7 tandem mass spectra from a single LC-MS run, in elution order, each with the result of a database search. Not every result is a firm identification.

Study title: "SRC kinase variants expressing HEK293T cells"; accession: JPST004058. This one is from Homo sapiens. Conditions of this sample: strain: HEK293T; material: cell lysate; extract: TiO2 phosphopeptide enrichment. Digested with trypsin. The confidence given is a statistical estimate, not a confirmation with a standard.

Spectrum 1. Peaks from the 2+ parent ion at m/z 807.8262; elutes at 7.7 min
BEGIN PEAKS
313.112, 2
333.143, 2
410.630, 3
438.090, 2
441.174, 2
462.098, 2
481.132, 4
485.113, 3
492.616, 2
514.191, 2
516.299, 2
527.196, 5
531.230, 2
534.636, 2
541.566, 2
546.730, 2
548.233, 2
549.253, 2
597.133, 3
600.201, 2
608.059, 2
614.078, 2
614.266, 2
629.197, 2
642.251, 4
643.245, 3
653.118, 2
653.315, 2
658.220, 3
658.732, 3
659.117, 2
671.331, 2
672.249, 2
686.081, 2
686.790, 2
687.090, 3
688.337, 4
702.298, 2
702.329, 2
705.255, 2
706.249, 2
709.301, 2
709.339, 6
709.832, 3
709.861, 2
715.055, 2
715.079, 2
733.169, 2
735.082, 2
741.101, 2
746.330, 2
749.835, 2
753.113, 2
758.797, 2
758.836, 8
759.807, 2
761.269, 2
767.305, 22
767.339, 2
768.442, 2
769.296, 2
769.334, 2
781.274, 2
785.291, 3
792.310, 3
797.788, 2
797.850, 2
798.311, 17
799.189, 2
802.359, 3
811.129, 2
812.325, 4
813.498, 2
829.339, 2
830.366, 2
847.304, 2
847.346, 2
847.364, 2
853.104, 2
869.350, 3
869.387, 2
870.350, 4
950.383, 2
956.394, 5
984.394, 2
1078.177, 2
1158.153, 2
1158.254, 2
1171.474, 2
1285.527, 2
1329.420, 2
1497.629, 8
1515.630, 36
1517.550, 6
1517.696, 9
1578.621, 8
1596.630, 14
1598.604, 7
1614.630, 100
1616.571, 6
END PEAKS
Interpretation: QNSNSQSTPGSS(+79.97)GQR, probability 0.55; alternatively QNSNSQST(+79.97)PGSSGQR, probability 0.30
Measured neutral mass: 1613.638 Da
Identified fragments, taking the likeliest candidate: 527.196 = y4, 869.350 = y8, 956.394 = y9, 1171.474 = y11, 1285.527 = y12, 686.790 = y13 2+, 847.346 = b8, 313.112 = b3-NH3, 514.191 = b5-NH3, 642.251 = b6-NH3, 829.339 = b8-H2O, 984.394 = b10-NH3, 758.836 = precursor-H3PO4 2+

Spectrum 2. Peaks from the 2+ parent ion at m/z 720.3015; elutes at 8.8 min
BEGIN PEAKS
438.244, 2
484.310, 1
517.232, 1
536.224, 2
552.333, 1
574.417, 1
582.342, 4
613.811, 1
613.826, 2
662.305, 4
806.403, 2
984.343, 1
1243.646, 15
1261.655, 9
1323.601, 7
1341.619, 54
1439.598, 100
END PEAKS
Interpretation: (+42.01)-MAEDVSSAAPS(+79.97)PR, probability 0.55
Measured neutral mass: 1438.588 Da
Identified fragments: 536.224 = y4, 438.244 = y4-H3PO4

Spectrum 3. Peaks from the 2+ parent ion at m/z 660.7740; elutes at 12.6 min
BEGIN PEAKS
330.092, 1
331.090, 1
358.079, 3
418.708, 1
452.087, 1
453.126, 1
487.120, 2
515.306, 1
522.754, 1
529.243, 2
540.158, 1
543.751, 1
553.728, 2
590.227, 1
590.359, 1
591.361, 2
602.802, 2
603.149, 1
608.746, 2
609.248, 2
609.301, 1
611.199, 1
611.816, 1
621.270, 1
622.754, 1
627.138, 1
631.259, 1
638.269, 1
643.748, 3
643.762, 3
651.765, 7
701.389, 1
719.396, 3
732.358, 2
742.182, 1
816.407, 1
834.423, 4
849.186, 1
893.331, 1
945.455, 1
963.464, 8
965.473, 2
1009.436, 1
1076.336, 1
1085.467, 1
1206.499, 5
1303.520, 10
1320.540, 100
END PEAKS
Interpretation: NY(+79.97)EQKC(+57.02)RDK, probability 0.90
PTMs: phosphorylation on Y2 and carbamidomethylation on C6
Calculated monoisotopic mass: 1319.5330 Da
Measured neutral mass: 1319.533 Da
Order taken from the database: Q4-K9
Identified fragments: 834.423 = y6, 963.464 = y7, 1206.499 = y8, 358.079 = b2, 487.120 = b3, 816.407 = y6-H2O, 945.455 = y7-H2O, 651.765 = precursor-H2O 2+, 1320.540 = precursor

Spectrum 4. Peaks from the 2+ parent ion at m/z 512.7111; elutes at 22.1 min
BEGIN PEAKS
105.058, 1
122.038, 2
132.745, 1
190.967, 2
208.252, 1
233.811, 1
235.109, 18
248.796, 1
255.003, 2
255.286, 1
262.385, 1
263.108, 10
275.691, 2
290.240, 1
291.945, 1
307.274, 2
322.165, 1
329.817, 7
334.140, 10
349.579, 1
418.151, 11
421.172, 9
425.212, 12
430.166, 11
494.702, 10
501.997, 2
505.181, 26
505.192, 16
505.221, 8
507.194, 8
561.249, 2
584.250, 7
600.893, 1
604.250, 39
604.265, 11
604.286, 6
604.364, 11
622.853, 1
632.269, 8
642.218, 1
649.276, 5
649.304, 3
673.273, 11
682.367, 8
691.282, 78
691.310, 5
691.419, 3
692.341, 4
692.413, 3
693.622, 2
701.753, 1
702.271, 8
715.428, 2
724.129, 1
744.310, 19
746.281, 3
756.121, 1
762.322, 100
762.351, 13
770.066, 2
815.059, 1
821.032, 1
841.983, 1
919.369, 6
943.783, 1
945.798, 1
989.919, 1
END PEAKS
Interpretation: DFASVY(+79.97)SR, probability 0.99
PTMs: phosphorylation on Y6
Calculated monoisotopic mass: 1023.4063 Da
Measured neutral mass: 1023.408 Da
Order taken from the database: D1-F2, Y6-R8
Identified fragments: 505.181 = y3, 604.250 = y4, 691.282 = y5, 762.322 = y6, 334.140 = b3, 421.172 = b4, 673.273 = y5-H2O, 744.310 = y6-H2O, 235.109 = a2

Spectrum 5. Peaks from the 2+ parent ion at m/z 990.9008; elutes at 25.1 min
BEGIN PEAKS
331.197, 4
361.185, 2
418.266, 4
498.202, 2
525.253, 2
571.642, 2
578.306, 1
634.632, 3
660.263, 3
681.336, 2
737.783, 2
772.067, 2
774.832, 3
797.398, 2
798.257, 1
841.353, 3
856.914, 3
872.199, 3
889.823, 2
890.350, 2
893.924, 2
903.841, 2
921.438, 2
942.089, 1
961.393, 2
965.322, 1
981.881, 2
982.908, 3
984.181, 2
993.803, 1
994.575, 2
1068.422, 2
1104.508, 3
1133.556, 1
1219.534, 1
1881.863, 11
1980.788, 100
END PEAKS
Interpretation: TTKS(+79.97)PS(+79.97)DSGYSYETIGK, probability 0.80
Measured neutral mass: 1979.787 Da
Identified fragments: 418.266 = y4, 797.398 = y7, 1104.508 = y10, 1219.534 = y11, 331.197 = b3, 498.202 = b4, 981.881 = precursor-H2O 2+, 1980.788 = precursor

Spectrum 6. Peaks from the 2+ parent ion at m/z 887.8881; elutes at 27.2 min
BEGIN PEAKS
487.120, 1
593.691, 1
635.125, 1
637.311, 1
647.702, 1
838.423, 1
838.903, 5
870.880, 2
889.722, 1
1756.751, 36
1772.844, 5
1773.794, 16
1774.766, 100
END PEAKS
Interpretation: EQDEAY(+79.97)RLSLEADR, probability 0.40; alternatively EQDEAYRLS(+79.97)LEADR, probability 0.20
Measured neutral mass: 1773.762 Da
Identified fragments, taking the likeliest candidate: 637.311 = y10 2+, 838.903 = precursor-H3PO4 2+, 1774.766 = precursor

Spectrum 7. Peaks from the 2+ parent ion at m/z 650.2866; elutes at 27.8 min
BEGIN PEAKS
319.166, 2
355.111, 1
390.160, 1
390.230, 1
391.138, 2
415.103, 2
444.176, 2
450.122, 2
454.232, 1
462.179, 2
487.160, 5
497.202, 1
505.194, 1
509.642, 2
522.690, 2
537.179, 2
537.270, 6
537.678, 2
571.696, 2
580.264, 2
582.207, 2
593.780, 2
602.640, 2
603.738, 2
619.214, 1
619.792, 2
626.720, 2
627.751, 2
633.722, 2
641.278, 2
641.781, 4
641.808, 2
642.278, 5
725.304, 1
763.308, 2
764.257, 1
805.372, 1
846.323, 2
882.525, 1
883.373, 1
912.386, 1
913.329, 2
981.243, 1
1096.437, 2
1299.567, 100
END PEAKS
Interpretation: KY(+79.97)DIYFADGK, probability 0.90
PTMs: phosphorylation on Y2
Calculated monoisotopic mass: 1298.5584 Da
Measured neutral mass: 1298.559 Da
Order taken from the database: K1-D3, I4-Y5, F6-A7, G9-K10
Identified fragments: 319.166 = y3, 537.270 = y5, 487.160 = b3, 763.308 = b5, 1096.437 = b8, 355.111 = b2-NH3, 641.278 = precursor-H2O 2+, 641.781 = precursor-NH3 2+, 1299.567 = precursor, 642.278 = precursor-NH3 2+ isotope